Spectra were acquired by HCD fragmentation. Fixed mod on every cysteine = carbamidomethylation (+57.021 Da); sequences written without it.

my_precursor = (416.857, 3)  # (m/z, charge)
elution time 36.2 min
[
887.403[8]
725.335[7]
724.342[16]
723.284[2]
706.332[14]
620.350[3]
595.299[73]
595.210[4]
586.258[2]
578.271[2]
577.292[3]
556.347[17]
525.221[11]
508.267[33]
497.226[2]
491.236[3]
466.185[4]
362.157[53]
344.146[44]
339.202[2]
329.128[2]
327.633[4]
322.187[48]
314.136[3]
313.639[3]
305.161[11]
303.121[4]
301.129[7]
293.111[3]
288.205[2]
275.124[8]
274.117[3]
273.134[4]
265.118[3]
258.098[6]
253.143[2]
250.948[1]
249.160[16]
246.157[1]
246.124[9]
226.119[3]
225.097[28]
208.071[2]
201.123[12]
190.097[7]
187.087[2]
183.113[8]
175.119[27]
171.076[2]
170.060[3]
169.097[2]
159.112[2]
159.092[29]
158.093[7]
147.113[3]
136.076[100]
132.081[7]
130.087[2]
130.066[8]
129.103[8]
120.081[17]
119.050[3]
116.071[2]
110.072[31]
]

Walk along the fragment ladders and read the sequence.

The precursor is at m/z 416.857, its charge is 3+, and its neutral mass is 1247.549 Da.

y ions: C-terminus first, starting mass water plus a proton (19.018):
y1 175.119: +156.101 = R
y2 322.187: +147.068 = F
y3 508.267: +186.080 = W
y4 595.299: +87.032 = S
y5 724.342: +129.043 = E
y6 887.403: +163.061 = Y
Intact peptide (MH+) less the final y ion: 361.15 = residues left unassigned

b series from the N-terminal end, starting value H+ (1.007):
b2 225.097: +224.090 = possibly H + S
b3 362.157: +137.060 = H
b4 525.221: +163.064 = Y

From these steps alone: {224.090}HYESWFR.

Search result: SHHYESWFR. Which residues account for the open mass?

224.090: SH, 224.091 by calculation
The whole peptide comes to 1247.547 Da, against 1247.549 measured.

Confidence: confident, 99%
Ions assigned:
* 175.119 = y1 +R
* 322.187 = y2 +F
* 508.267 = y3 +W
* 595.299 = y4 +S
* 724.342 = y5 +E
* 887.403 = y6 +Y
* 225.097 = b2 +SH
* 362.157 = b3 +H
* 525.221 = b4 +Y
* 327.633 = b5^2 +E
* 158.093 = y1-NH3
* 305.161 = y2-NH3
* 491.236 = y3-NH3
* 246.124 = y3-NH3^2
* 577.292 = y4-H2O
* 578.271 = y4-NH3
* 706.332 = y5-H2O
* 344.146 = b3-H2O
* 723.284 = b6-H2O
* 497.226 = a4
* 265.118 = int(YE-CO)
* 273.134 = int(HY-CO)
* 274.117 = int(SW)
* 275.124 = int(HH)
* 293.111 = int(YE)
* 301.129 = int(HY)
* 110.072 = imm H
* 120.081 = imm F
* 136.076 = imm Y
* 159.092 = imm W